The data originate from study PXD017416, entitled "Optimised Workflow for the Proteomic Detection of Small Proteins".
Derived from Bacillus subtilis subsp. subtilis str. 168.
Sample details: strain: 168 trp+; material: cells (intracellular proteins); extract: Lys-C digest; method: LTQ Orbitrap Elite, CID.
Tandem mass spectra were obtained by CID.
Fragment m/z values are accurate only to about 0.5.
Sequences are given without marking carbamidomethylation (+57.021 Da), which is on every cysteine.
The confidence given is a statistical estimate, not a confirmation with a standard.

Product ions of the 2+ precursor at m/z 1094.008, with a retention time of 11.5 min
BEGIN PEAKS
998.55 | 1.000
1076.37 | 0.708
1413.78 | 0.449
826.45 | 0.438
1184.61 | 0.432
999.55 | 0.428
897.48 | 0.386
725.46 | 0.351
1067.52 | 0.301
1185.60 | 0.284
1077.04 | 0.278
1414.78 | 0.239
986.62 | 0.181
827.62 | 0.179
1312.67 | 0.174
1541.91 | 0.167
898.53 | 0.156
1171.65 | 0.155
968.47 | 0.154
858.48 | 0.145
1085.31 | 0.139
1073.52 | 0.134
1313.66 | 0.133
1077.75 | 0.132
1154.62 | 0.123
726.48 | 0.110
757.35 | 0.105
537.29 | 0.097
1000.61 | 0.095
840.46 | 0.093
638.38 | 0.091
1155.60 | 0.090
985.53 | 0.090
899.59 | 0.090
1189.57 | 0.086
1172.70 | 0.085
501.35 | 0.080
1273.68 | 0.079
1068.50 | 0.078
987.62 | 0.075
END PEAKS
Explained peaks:
| m/z | ion |
|---|---|
| 501.35 | b5-NH3 |
| 537.29 | y5 |
| 638.38 | y6 |
| 725.46 | y7 |
| 726.48 | y7 13C |
| 757.35 | b7-NH3 |
| 826.45 | y8 |
| 827.62 | y8 13C |
| 858.48 | b8-NH3 |
| 897.48 | y9 |
| 898.53 | y9 13C |
| 985.53 | b9-H2O |
| 986.62 | y19²⁺ or b9-NH3 |
| 998.55 | y10 |
| 999.55 | y10 13C |
| 1073.52 | b10-NH3 |
| 1085.31 | parent-H2O²⁺ |
| 1171.65 | b11-H2O |
| 1172.70 | b11-H2O 13C |
| 1184.61 | y12 |
| 1185.60 | y12 13C |
| 1189.57 | b11 |
| 1273.68 | b12-NH3 |
| 1312.67 | y13 |
| 1313.66 | y13 13C |
| 1413.78 | y14 |
| 1414.78 | y14 13C |
| 1541.91 | y15 |
First choice: QSSSQQQTQSVTATSTSSESK (near certain, 99%)
Molecular formula: C84H143N27O41; Calculated monoisotopic mass: 2185.9935 Da; Explained intensity: 74%; Backbone bonds with an ion: 10 of 20; Precursor neutral mass: 2186.001 Da